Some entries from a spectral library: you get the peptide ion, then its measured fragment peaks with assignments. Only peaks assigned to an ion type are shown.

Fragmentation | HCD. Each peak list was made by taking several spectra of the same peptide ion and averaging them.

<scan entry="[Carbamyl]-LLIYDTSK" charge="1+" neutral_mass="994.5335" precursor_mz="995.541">
<mz>86.097 129.102 270.181 335.191 383.266 450.220 546.331 613.280 726.363 839.456 978.516</mz>
<I>40 9 100 67 69 48 12 71 18 12 87</I>
<ion>"immonium L/I" "a1" "b2" "y3" "b3" "y4" "b4" "y5" "y6" "y7" "prec-NH3"</ion>
</scan>
Confidence in the match: near certain

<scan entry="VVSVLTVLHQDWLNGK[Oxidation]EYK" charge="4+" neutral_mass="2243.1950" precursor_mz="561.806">
<mz>159.112 171.148 187.107 199.143 251.148 268.165 296.196 310.175 314.204 421.203 439.218 518.265 582.972 717.344 717.842 773.888 823.415 873.943 930.488 930.985 1053.523 1279.604</mz>
<I>97 100 47 26 4 6 11 24 5 6 5 6 7 18 21 7 7 25 31 39 6 9</I>
<ion>"internal VS-CO" "a2" "internal VS" "b2" "internal LH" "b3-H2O" "internal VLT-H2O" "y2" "internal VLT" "y3-H2O" "y3" "y8-H2O++" "y14+++" "y11++" "y11++ 13C" "y12++" "y13++" "y14++" "y15++" "y15++ 13C" "y8" "y10-NH3"</ion>
</scan>
Confidence in the match: near certain